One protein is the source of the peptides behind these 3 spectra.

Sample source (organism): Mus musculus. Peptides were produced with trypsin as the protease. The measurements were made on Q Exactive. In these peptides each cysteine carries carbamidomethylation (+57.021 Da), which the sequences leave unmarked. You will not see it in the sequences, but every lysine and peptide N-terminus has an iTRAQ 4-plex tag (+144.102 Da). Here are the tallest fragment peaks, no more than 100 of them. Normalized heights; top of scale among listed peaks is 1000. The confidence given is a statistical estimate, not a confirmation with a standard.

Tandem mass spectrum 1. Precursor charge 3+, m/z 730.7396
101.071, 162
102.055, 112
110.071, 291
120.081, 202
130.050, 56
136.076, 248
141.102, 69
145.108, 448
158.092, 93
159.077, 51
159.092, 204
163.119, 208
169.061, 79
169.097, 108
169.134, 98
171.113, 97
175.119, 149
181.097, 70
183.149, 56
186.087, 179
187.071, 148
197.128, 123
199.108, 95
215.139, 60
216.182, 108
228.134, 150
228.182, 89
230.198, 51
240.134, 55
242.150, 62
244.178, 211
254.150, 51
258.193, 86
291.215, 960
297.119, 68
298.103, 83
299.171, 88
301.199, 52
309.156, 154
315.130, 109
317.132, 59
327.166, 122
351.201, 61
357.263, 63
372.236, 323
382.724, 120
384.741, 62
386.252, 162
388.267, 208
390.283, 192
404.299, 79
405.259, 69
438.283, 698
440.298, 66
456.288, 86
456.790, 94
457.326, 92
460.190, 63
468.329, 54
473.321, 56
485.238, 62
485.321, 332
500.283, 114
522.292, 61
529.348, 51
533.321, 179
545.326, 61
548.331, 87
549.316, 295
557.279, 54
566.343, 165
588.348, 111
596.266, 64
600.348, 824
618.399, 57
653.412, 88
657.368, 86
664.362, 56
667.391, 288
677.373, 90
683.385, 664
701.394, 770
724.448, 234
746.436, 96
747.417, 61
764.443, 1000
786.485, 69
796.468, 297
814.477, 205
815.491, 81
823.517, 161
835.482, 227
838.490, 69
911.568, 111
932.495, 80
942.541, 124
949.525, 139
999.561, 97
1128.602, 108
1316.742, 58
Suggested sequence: VQLDTIQGELNAPTQFK
P(correct): 0.99
Explained peaks: y1 291.215 | y2 438.283 | y3 566.343 | y4 667.391 | y5 764.443 | y5^2 382.724 | y6 835.482 | y7 949.525 | b1 244.178 | b2 372.236 | b3 485.321 | b4 600.348 | b5 701.394 | b6 814.477 | b7 942.541 | b8 999.561 | b9 1128.602 | y3-18 548.331 | y3-17 549.316 | y5-18 746.436 | y5-17 747.417 | y7-17 932.495 | b5-18 683.385 | b6-18 796.468 | a1 216.182 | a3 457.326 | a6 786.485 | int AP-28 141.102 | int QG-28 158.092 | int GE-28 159.077 | int GE-18 169.061 | int AP 169.097 | int PT-28 171.113 | int PT-18 181.097 | int QG 186.087 | int GE 187.071 | int TI-18 197.128 | int PT 199.108 | int TI 215.139 | int LN 228.134 | int QL 242.150 | int QGE-18 297.119 | int IQG 299.171 | int PTQ-18 309.156 | int QGE 315.130 | int PTQ 327.166 | imm Q 101.071 | imm E 102.055 | imm F 120.081 | tag ion 145.108

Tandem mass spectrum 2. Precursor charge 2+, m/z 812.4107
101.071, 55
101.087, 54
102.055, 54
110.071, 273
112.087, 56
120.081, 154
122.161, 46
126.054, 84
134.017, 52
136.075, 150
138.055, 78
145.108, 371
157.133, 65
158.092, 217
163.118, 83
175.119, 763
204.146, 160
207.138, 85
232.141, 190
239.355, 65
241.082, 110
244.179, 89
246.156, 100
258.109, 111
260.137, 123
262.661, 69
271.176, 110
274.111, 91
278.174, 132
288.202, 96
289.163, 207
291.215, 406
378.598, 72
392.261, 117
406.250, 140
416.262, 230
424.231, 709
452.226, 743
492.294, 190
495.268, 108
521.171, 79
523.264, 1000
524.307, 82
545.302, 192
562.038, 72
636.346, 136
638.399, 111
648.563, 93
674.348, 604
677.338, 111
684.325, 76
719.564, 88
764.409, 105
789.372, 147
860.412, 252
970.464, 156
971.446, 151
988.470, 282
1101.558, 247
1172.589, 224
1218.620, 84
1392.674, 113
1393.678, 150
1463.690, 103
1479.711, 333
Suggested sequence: SGYAIQADEEQLR
P(correct): 0.99
Explained peaks: y1 175.119 | y2 288.202 | y3 416.262 | y4 545.302 | y5 674.348 | y6 789.372 | y7 860.412 | y8 988.470 | y9 1101.558 | y10 1172.589 | y12 1392.674 | b1 232.141 | b2 289.163 | b3 452.226 | b4 523.264 | b5 636.346 | b6 764.409 | y1-17 158.092 | y2-17 271.176 | y8-18 970.464 | y8-17 971.446 | a1 204.146 | a3 424.231 | a4 495.268 | int EQ 258.109 | imm Q 101.071 | imm E 102.055 | imm R-17 112.087 | imm Y 136.075 | tag ion 145.108 | y12+i 1393.678

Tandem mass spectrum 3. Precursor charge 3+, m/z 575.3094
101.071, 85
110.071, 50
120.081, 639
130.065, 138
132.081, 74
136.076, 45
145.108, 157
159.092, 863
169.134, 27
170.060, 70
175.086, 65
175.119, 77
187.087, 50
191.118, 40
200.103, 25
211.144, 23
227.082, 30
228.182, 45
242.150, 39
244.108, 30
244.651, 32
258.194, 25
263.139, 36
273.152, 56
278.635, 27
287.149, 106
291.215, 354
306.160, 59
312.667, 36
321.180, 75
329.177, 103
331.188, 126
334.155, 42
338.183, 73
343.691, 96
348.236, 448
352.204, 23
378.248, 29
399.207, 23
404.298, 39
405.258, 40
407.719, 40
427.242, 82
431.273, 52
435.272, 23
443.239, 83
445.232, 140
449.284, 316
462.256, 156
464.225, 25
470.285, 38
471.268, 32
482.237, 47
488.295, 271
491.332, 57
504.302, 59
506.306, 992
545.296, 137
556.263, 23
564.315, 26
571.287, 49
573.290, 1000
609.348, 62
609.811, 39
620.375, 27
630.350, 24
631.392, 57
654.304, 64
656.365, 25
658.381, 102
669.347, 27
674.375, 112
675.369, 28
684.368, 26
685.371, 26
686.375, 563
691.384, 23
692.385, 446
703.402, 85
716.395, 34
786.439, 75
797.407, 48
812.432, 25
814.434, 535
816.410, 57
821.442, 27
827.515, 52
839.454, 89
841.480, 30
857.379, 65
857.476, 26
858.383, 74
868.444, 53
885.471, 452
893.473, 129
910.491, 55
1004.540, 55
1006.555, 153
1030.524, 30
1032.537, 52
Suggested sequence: WNQLQAFWGTGK
P(correct): 0.99
Explained peaks: y1 291.215 | y2 348.236 | y3 449.284 | y4 506.306 | y5 692.385 | y6 839.454 | y7 910.491 | b1 331.188 | b2 445.232 | b3 573.290 | b4 686.375 | b5 814.434 | b6 885.471 | b7 1032.537 | y3-18 431.273 | y4-18 488.295 | y4-18^2 244.651 | y5-18 674.375 | y5-17^2 338.183 | y6-18 821.442 | b3-17 556.263 | b4-17 669.347 | b5-17 797.407 | b6-17 868.444 | a3 545.296 | a4 658.381 | a5 786.439 | a6 857.476 | a7 1004.540 | int QA 200.103 | int QL 242.150 | int WG 244.108 | int FW-28 306.160 | int FW 334.155 | imm Q 101.071 | imm F 120.081 | imm W 159.092 | tag ion 145.108

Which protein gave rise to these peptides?
Nuclear pore complex protein Nup54 (Nup54, Q8BTS4).

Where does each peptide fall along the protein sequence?
WNQLQAFWGTGK (144-155), SGYAIQADEEQLR (402-414), VQLDTIQGELNAPTQFK (415-431).

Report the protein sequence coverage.
Coverage by residue: 42 of 510 (8%).